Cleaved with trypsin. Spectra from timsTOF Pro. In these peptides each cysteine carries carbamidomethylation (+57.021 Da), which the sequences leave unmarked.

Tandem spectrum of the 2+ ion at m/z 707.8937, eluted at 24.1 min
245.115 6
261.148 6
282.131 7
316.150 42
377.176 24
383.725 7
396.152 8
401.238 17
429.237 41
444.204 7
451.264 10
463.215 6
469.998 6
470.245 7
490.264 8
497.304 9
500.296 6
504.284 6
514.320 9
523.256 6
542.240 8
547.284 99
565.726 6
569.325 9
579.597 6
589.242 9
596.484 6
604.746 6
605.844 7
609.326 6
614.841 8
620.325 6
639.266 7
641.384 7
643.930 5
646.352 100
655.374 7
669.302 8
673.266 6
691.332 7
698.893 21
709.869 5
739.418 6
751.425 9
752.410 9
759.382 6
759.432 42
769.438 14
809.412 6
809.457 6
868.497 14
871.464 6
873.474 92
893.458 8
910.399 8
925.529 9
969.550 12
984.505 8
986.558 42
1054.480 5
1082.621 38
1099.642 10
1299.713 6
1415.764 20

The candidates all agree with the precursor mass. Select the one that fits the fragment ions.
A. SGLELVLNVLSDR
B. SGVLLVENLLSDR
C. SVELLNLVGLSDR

C; SVELLNLVGLSDR.

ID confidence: 99%
What each peak is: 646.352 = y6; 547.284 = y5; 873.474 = y8; 759.432 = y7; 316.150 = b3; 986.558 = y9; 429.237 = b4; 1082.621 = y10-17; 377.176 = y3; 698.893 = precursor-18(2+); 401.238 = a4; 868.497 = b8; 769.438 = b7; 969.550 = y9-17; 1099.642 = y10; 752.410 = b7-17; 925.529 = b9; 751.425 = b7-18; 490.264 = y4; 614.841 = y11(2+); 655.374 = y12-18(2+); 605.844 = y11-18(2+)